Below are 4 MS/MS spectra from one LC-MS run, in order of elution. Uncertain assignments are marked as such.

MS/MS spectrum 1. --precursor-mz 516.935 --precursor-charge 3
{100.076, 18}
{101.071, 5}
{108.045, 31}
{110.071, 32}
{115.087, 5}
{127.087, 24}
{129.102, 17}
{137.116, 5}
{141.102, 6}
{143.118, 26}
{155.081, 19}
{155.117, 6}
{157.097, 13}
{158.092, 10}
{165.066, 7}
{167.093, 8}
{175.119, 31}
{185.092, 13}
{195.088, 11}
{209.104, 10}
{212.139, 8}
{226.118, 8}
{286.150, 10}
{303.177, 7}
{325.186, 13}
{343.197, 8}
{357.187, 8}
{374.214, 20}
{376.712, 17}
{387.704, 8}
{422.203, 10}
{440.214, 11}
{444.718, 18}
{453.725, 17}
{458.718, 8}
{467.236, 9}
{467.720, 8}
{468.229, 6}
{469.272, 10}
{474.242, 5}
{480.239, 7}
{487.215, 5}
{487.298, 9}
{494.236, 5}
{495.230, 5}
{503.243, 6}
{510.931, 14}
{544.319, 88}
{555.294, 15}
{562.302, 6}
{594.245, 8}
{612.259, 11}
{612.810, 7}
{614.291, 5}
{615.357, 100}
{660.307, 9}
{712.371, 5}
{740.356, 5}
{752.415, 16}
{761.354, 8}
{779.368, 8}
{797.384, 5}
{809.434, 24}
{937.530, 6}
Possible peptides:
1. [+43.0058]-PGKNGDKGHAGLAGAR, 90%
From protein: Collagen alpha-2(I) chain (COL1A2, P08123)
Position in protein: 504-519
Peak labels:
110.071,H immonium
155.081,b3-NH3²⁺
158.092,y1-NH3
167.093,internal GH-CO
175.119,y1
195.088,internal GH
209.104,internal HA
286.150,y3-NH3
303.177,y3
357.187,y4-NH3
374.214,y4
376.712,y8²⁺
458.718,b9-H2O²⁺
469.272,y10²⁺
487.298,y5
494.236,b10-H2O²⁺
503.243,b10²⁺
510.931,precursor-H2O³⁺
544.319,y6
555.294,y12²⁺
615.357,y7
752.415,y8
797.384,b8
809.434,y9
937.530,y10

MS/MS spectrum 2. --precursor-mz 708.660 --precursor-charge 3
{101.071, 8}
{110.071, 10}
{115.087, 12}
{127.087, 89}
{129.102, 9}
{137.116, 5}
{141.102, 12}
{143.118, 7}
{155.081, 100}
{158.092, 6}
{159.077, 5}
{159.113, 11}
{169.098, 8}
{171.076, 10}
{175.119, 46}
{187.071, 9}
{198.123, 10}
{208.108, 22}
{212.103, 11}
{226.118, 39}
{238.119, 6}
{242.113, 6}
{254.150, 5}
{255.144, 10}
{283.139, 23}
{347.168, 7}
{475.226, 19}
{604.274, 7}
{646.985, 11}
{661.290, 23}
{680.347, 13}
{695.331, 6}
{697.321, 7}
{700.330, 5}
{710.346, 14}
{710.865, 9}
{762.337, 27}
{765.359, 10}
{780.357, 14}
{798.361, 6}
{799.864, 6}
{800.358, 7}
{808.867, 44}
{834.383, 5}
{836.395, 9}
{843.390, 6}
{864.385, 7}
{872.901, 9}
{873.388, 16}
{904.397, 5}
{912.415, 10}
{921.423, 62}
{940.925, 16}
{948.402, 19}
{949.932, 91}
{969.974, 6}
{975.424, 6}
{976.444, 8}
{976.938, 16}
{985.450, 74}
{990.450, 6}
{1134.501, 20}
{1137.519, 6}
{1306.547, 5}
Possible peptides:
1. GPAGPQGPRGDKGETGEQ[+0.9840]GDRG, 90%
From protein: Collagen alpha-1(I) chain (COL1A1, P02452)
Position in protein: 1085-1106
Peak labels:
101.071,Q immonium
127.087,a2
141.102,internal PA-CO
155.081,b2
159.077,internal TG
169.098,internal PA
187.071,internal GE
198.123,a3
208.108,b3-H2O
226.118,b3
255.144,a4
283.139,b4
347.168,y3
780.357,y15²⁺
799.864,y16-H2O²⁺
800.358,y16-NH3²⁺
808.867,y16²⁺
864.385,y17-NH3²⁺
872.901,y17²⁺
912.415,y18-H2O²⁺
921.423,y18²⁺
940.925,y19-H2O²⁺
949.932,y19²⁺
976.444,y20-H2O²⁺
976.938,y20-NH3²⁺
985.450,y20²⁺
1134.501,y11
1306.547,y13

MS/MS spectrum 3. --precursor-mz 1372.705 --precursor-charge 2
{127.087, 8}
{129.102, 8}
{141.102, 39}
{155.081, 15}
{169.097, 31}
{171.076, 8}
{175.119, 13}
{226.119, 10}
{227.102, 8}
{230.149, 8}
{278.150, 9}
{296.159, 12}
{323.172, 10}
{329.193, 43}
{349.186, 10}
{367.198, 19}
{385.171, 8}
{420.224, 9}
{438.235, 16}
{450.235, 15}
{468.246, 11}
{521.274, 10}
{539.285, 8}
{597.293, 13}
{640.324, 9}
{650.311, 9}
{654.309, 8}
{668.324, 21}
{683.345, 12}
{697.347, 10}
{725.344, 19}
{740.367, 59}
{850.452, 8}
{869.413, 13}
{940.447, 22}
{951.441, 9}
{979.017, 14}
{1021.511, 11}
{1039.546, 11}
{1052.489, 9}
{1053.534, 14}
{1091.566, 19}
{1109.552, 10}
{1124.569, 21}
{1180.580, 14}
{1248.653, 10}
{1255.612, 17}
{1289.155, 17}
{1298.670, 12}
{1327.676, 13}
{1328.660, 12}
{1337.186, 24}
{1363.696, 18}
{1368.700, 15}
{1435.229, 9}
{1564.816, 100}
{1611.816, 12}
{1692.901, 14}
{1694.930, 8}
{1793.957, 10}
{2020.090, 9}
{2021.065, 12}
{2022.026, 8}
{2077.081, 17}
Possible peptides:
1. APPTATEGPETKPVLMALAEGPGAEGPR, 99%
From protein: Transcription intermediary factor 1-beta (TRIM28, Q13263)
Position in protein: 564-591
Peak labels:
127.087,internal GP-CO
141.102,a2
155.081,internal GP
169.097,b2
175.119,y1
226.119,internal PGA
227.102,internal PE
230.149,internal TK
278.150,internal PPT-H2O
296.159,internal PPT
329.193,y3
349.186,b4-H2O
367.198,b4
385.171,internal TEGP
420.224,b5-H2O
438.235,b5
468.246,internal PPTAT
521.274,b6-H2O
539.285,b6
650.311,b7-H2O
668.324,b7
683.345,y7
697.347,a8
725.344,b8
740.367,y8
869.413,y9
940.447,y10
951.441,b10
1052.489,b11
1053.534,y11
1124.569,y12
1180.580,b12
1255.612,y13
1328.660,y27-NH3²⁺
1337.186,y27²⁺
1363.696,precursor-H2O²⁺
1368.700,y14
1564.816,y16
1692.901,y17
1793.957,y18
2077.081,y21

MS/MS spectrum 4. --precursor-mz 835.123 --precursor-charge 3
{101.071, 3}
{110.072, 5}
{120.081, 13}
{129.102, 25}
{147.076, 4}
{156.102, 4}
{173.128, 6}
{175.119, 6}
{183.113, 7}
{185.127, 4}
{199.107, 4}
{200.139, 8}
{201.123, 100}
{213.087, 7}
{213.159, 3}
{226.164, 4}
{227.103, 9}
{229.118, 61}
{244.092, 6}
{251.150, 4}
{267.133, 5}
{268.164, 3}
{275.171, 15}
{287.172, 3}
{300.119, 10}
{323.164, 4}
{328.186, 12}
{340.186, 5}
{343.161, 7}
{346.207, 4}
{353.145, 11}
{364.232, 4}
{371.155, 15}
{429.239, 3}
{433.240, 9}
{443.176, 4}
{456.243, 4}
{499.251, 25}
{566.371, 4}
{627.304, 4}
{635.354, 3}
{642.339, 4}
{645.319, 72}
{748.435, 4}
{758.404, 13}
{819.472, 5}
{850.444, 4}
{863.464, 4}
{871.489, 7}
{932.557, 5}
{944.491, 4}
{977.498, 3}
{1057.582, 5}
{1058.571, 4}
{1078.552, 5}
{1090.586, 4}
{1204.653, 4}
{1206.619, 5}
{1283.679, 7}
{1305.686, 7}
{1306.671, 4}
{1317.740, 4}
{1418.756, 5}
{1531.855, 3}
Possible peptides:
1. DIVTNN[+0.9840]GVIHLIDQVLIPDSAKQ, 50%
2. DIVTNNGVIHLIDQVLIPDSAKQ picked at isotope +1, 25%
3. DIVTN[+0.9840]NGVIHLIDQVLIPDSAKQ, 10%
4. DIVTNNGVIHLIDQ[+0.9840]VLIPDSAKQ, 5%
From protein: Periostin (POSTN, Q15063)
Position in protein: 350-372
Peak labels under the best match:
101.071,Q immonium
110.072,H immonium
147.076,y1
200.139,internal AK
201.123,a2
213.087,internal PD
213.159,internal IV
229.118,b2
244.092,internal DQ
251.150,internal IH
275.171,y2
287.172,internal SAK
300.119,internal PDS
323.164,y6²⁺
328.186,b3
343.161,internal DQV
346.207,y3
364.232,internal IHL
371.155,internal PDSA
429.239,b4
433.240,y4
456.243,internal IDQV
499.251,internal PDSAK
627.304,y6-H2O
645.319,y6
758.404,y7
871.489,y8

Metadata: Sample organism: Homo sapiens. The sample: material: breast tumour tissue (FFPE) spiked with super-SILAC mix. Frag. method: HCD.